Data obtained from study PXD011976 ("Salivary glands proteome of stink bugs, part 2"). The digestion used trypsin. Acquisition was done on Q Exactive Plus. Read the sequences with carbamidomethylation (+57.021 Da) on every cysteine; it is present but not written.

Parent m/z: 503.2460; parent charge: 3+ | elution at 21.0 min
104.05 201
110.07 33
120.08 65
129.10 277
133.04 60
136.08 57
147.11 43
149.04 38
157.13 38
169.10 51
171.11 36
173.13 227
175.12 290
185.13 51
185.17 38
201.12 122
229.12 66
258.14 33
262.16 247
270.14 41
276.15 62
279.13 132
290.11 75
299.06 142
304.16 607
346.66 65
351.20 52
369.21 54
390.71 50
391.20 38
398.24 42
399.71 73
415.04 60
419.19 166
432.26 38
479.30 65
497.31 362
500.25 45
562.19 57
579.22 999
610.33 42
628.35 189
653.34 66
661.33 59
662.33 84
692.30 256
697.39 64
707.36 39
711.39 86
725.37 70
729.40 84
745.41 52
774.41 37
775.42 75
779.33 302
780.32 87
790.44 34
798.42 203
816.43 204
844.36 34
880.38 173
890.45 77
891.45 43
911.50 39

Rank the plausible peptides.
KPATVMTSICDER
Estimated probability: 0.99

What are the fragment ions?
104.05 M immonium
133.04 C(cam) immonium
169.10 int. PA
173.13 int. TV-CO
175.12 y1
201.12 int. TV
270.14 int. PAT
290.11 y4++
304.16 y2
346.66 y5++
369.21 int. PATV
398.24 b4
399.71 b8-H2O++
419.19 y3
479.30 b5-H2O
497.31 b5
500.25 int. PATVM
562.19 y4-NH3
579.22 y4
610.33 b6-H2O
628.35 b6
692.30 y5
711.39 b7-H2O
729.40 b7
779.33 y6
798.42 b8-H2O
816.43 b8
880.38 y7
911.50 b9-H2O

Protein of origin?
ATP-citrate synthase (NEZAVI_LOCUS9410, A0A9P0HD35), residues 819 to 831.

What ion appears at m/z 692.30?
That peak, m/z 692.30, is y5: the last 5 residues (ICDER), charge 1+.

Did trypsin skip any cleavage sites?
No.

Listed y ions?
y1, y2, y3, y4, y5, y6 and y7.